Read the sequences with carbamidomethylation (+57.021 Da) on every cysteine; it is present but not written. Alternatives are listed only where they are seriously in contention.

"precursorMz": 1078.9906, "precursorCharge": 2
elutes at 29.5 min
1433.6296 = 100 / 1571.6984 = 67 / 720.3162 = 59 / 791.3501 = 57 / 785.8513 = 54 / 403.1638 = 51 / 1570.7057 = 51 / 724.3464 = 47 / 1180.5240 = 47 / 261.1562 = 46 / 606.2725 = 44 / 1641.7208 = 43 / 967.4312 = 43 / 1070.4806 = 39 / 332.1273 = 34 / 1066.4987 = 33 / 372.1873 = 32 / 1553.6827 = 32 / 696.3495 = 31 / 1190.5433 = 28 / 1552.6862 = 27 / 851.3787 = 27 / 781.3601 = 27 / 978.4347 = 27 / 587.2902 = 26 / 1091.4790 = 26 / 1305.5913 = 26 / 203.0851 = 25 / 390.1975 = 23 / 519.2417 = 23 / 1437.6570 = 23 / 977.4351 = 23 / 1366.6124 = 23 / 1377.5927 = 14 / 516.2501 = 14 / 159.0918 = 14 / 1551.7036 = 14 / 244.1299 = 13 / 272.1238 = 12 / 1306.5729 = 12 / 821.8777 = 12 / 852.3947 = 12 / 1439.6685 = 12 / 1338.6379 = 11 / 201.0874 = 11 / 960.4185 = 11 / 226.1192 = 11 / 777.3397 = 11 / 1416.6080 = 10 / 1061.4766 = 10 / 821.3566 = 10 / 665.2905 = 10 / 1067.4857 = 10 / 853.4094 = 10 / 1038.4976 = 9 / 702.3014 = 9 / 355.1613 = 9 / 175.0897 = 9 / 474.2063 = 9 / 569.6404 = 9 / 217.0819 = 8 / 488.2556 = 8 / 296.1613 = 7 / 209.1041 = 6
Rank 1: MAEALAHGADVNWANSEENK (0.99)
Elemental formula: C90H137N27O33S
Calculated mass: 2155.9593 Da
From protein: Arf-GAP with coiled-coil, ANK repeat and PH domain-containing protein 2 (ACAP2, Q15057)
Fragment matches: y2 = 261.1562; y3 = 390.1975; y4 = 519.2417; y5 = 606.2725; y6 = 720.3162; y7 = 791.3501; y8 = 977.4351; y9 = 1091.4790; y10 = 1190.5433; y11 = 1305.5913; y13 = 1433.6296; y14 = 1570.7057; y14++ = 785.8513; y15 = 1641.7208; y15++ = 821.3566; b2 = 203.0851; b3 = 332.1273; b4 = 403.1638; b5 = 516.2501; b6 = 587.2902; b7 = 724.3464; b8 = 781.3601; b9 = 852.3947; b10 = 967.4312; b11 = 1066.4987; b12 = 1180.5240; b13 = 1366.6124; b14 = 1437.6570; b15 = 1551.7036; y2-NH3 = 244.1299; y3-H2O = 372.1873; y6-H2O = 702.3014; y8-NH3 = 960.4185; y13-NH3 = 1416.6080; y14-H2O = 1552.6862; y14-NH3 = 1553.6827; y14-NH3++ = 777.3397; a2 = 175.0897; a5 = 488.2556; a7 = 696.3495; a11 = 1038.4976; parent-NH3++ = 1070.4806; internal-AE = 201.0874; internal-AH = 209.1041; internal-SE = 217.0819; internal-AEA = 272.1238; W immonium = 159.0918; y8 M+1 = 978.4347; y14 M+1 = 1571.6984

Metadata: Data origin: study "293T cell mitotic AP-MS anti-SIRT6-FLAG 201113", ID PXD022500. Organism(s): Homo sapiens. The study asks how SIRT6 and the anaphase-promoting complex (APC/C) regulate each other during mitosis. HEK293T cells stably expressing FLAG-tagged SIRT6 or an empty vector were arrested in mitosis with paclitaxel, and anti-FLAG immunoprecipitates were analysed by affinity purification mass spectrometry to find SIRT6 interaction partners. Sample details: strain: HEK293T; material: cells; treatment: paclitaxel (mitotic arrest); time: mitosis; medium: DMEM with 10% fetal bovine serum; extract: anti-FLAG immunoprecipitation, in-gel digest. Protein cleavage by trypsin. Note that the data were acquired on Q Exactive HF with HCD fragmentation.